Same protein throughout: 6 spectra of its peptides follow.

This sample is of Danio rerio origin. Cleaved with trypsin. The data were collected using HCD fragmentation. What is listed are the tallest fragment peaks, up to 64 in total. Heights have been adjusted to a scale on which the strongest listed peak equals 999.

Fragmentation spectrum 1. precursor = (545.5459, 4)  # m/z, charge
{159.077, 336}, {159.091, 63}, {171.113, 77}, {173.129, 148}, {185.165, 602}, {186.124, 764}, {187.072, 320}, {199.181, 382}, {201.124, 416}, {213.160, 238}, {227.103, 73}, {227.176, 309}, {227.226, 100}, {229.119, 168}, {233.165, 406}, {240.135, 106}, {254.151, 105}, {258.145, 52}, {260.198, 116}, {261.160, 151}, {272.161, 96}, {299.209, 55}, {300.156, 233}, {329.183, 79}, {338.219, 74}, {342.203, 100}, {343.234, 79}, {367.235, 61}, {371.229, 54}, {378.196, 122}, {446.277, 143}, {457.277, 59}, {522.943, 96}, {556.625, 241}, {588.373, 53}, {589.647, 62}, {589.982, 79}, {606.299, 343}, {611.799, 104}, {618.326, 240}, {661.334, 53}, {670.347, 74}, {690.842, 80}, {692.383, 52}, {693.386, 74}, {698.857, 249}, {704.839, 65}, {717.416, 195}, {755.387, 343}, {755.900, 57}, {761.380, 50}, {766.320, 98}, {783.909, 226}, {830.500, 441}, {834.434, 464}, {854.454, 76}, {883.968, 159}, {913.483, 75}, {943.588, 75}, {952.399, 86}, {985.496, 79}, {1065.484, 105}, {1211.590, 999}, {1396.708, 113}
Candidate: ADILVTGIGKPEMVHGDWLK
Conf.: 99%
Other possibilities: none
Annotated peaks: a2 (159.077), immonium W (159.091), internal GI (171.113), internal VT-CO (173.129), internal LV-CO (185.165), internal GK (186.124), b2 (187.072), internal IL-CO (199.181), internal VT (201.124), internal LV (213.160), internal PE (227.103), internal IL (227.176), internal DI (229.119), internal VTG-H2O (240.135), internal VTG (258.145), y2 (260.198), a3 (272.161), internal IGK (299.209), b3 (300.156), internal TGIG (329.183), internal DIL (342.203), internal LVTG (371.229), y6++ (378.196), y3 (446.277), y14+++ (522.943), y15+++ (556.625), y16+++ (589.647), y16+++ isotope (589.982), y10++ (606.299), y5 (618.326), y11++ (670.347), y12++ (698.857), y6 (755.387), y14++ (783.909), y15++ (834.434), y7 (854.454), y16++ (883.968), y8 (985.496), y10 (1211.590), y12 (1396.708)

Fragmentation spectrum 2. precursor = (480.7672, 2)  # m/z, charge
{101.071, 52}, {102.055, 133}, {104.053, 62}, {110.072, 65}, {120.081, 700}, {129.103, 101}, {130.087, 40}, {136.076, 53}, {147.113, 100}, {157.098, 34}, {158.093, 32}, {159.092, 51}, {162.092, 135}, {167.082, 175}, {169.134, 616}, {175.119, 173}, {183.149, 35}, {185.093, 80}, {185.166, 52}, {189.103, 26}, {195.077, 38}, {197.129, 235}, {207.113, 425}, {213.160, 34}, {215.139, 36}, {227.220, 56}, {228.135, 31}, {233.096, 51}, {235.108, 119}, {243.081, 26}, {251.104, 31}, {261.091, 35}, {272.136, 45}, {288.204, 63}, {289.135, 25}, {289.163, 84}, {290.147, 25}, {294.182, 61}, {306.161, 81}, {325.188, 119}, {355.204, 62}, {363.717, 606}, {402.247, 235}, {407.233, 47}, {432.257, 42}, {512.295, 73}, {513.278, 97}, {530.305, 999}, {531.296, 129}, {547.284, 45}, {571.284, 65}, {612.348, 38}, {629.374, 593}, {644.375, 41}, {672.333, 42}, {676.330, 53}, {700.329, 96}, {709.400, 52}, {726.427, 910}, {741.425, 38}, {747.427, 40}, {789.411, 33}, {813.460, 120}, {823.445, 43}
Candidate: FSPVQINR
Conf.: 99%
Other possibilities: none
Annotated peaks: immonium Q (101.071), immonium F (120.081), internal SP-CO (157.098), y1-NH3 (158.093), internal SP-H2O (167.082), internal PV-CO (169.134), y1 (175.119), internal SP (185.093), internal PV (197.129), a2 (207.113), internal VQ (228.135), b2 (235.108), y2-NH3 (272.136), y2 (289.163), internal PVQ (325.188), y6-NH3++ (355.204), y6++ (363.717), y3 (402.247), y7++ (407.233), y4-H2O (512.295), y4-NH3 (513.278), y4 (530.305), y5-NH3 (612.348), y5 (629.374), y6-NH3 (709.400), y6 (726.427), y7 (813.460)

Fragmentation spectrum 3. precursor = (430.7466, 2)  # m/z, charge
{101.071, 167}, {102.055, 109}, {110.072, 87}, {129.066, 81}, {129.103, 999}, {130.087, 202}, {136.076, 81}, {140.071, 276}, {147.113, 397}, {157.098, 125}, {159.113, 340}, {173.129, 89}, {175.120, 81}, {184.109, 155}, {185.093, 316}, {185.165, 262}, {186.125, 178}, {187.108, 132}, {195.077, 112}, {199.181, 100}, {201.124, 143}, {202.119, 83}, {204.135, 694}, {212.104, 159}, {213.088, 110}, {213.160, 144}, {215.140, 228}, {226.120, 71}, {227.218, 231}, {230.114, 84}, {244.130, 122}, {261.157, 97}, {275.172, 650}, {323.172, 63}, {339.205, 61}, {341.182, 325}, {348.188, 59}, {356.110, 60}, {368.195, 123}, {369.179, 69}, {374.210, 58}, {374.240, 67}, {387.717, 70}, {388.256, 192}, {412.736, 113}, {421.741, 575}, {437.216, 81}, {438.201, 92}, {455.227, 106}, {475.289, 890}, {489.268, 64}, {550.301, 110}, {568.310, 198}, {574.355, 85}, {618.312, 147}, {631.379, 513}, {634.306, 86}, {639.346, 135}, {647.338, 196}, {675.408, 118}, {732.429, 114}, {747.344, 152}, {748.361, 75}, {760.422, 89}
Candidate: QTGVSLAGK
Conf.: 99%
Other possibilities: none
Annotated peaks: a1 (101.071), internal AG (129.066), y1-H2O (129.103), y1-NH3 (130.087), y1 (147.113), internal GV (157.098), internal SL-CO (173.129), y2-H2O (186.125), y2-NH3 (187.108), internal SL (201.124), a2 (202.119), y2 (204.135), b2-H2O (212.104), b2-NH3 (213.088), internal GVS-H2O (226.120), b2 (230.114), internal GVS (244.130), y3 (275.172), b4-H2O (368.195), b4-NH3 (369.179), y4 (388.256), prec-H2O++ (421.741), b5-H2O (455.227), y5 (475.289), b6-H2O (568.310), y6 (574.355), y7 (631.379), b7-H2O (639.346), y8 (732.429)

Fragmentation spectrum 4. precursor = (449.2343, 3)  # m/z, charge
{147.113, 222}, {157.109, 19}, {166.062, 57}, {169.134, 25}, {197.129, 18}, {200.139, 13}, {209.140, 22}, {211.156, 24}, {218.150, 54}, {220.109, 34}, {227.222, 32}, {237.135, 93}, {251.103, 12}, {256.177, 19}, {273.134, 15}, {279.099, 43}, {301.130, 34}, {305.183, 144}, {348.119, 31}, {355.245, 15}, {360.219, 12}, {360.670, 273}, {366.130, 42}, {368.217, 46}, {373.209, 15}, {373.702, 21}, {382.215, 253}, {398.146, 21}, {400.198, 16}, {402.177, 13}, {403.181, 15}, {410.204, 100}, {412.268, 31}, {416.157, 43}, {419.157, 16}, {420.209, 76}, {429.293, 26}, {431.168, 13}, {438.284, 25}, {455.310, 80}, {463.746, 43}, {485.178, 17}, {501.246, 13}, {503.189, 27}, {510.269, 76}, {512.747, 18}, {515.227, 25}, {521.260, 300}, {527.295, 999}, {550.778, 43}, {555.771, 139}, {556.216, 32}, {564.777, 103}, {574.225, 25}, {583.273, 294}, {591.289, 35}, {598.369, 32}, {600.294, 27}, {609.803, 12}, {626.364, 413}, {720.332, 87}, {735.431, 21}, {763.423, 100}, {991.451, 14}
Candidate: RVVGDVHYDSAK
Conf.: 99%
Other possibilities: none
Annotated peaks: y1 (147.113), y2-H2O (200.139), internal VH-CO (209.140), y2 (218.150), internal VH (237.135), internal YD-CO (251.103), b2 (256.177), internal HY-CO (273.134), internal YD (279.099), internal HY (301.130), y3 (305.183), internal YDS-H2O (348.119), b3 (355.245), y6++ (360.670), internal YDS (366.130), b7-H2O++ (373.209), b7-NH3++ (373.702), b7++ (382.215), internal VHY (400.198), y4-NH3 (403.181), y7++ (410.204), b4 (412.268), internal HYD (416.157), y4 (420.209), b8++ (463.746), internal HYDS (503.189), b5-NH3 (510.269), b9-NH3++ (512.747), internal DVHY (515.227), b9++ (521.260), b5 (527.295), b10-H2O++ (555.771), b10++ (564.777), y5 (583.273), b11-H2O++ (591.289), a6 (598.369), b11++ (600.294), b6 (626.364), y6 (720.332), a7 (735.431), b7 (763.423), y9 (991.451)

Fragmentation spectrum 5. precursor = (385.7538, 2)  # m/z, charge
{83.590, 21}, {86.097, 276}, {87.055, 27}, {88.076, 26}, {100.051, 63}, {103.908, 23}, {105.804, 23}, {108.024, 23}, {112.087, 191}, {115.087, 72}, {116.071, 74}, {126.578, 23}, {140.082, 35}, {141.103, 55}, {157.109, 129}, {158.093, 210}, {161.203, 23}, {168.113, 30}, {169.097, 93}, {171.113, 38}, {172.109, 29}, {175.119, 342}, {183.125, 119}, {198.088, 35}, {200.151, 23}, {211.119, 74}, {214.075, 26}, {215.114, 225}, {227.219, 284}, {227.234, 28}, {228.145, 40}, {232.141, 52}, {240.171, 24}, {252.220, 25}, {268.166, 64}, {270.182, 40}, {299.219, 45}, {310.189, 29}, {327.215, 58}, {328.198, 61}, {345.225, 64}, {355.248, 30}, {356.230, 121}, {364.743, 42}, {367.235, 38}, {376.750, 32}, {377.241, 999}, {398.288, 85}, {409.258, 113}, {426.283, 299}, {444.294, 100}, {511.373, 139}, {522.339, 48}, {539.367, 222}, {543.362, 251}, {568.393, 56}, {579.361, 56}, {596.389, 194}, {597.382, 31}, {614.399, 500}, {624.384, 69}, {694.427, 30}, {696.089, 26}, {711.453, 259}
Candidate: RAVVIGR
Conf.: 99%
Other possibilities: none
Annotated peaks: immonium L/I (86.097), immonium R-NH3 (112.087), y1-H2O (157.109), y1-NH3 (158.093), internal AV (171.113), y1 (175.119), a2 (200.151), b2-NH3 (211.119), y2-NH3 (215.114), b2 (228.145), y2 (232.141), internal AVV (270.182), a3 (299.219), b3-NH3 (310.189), b3 (327.215), y3-NH3 (328.198), y3 (345.225), prec-H2O++ (376.750), prec-NH3++ (377.241), a4 (398.288), b4-NH3 (409.258), b4 (426.283), y4 (444.294), a5 (511.373), b5-NH3 (522.339), b5 (539.367), y5 (543.362), a6 (568.393), b6-NH3 (579.361), b6 (596.389), y6 (614.399)

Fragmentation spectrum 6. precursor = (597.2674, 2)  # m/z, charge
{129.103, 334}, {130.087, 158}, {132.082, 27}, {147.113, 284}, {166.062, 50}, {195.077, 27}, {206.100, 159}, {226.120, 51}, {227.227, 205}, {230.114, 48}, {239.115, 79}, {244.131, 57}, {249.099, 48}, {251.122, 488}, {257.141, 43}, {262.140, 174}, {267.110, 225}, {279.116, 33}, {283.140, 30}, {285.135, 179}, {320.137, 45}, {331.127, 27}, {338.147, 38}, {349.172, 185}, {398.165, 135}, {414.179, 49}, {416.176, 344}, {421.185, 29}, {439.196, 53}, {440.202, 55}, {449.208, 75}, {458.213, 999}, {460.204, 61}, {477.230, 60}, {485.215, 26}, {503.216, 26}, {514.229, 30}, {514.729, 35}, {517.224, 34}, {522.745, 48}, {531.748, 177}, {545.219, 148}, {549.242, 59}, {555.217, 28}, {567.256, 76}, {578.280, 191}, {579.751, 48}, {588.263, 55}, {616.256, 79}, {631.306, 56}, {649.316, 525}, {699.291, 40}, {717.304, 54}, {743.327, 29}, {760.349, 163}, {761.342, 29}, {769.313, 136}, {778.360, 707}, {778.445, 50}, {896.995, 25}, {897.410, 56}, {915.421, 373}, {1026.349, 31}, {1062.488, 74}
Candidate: MFHEATQSDK
Conf.: 99%
Other possibilities: none
Annotated peaks: y1-H2O (129.103), y1-NH3 (130.087), y1 (147.113), internal TQ (230.114), internal HE-CO (239.115), y2-H2O (244.131), internal HE-H2O (249.099), a2 (251.122), internal FH-CO (257.141), y2 (262.140), internal HE (267.110), b2 (279.116), internal FH (285.135), internal HEA-H2O (320.137), internal QSD (331.127), internal HEA (338.147), y3 (349.172), b3-H2O (398.165), b7-H2O++ (414.179), b3 (416.176), internal HEAT (439.196), y8-H2O++ (449.208), y8++ (458.213), y4-NH3 (460.204), y4 (477.230), internal FHEA (485.215), a4 (517.224), y9-H2O++ (522.745), y9++ (531.748), b4 (545.219), y5 (578.280), prec-H2O++ (588.263), b5 (616.256), y6-H2O (631.306), y6 (649.316), b6-H2O (699.291), b6 (717.304), y7-H2O (760.349), y7 (778.360), y8-H2O (897.410), y8 (915.421), y9 (1062.488)

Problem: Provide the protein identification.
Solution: C-1-tetrahydrofolate synthase, cytoplasmic (mthfd1b, Q7ZVV5).

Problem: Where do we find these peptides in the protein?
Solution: QTGVSLAGK (157-165), RAVVIGR (166-172), ADILVTGIGKPEMVHGDWLK (208-227), RVVGDVHYDSAK (250-261), MFHEATQSDK (463-472), FSPVQINR (488-495).

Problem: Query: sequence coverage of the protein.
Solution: 7%, that is 66 of 934 residues.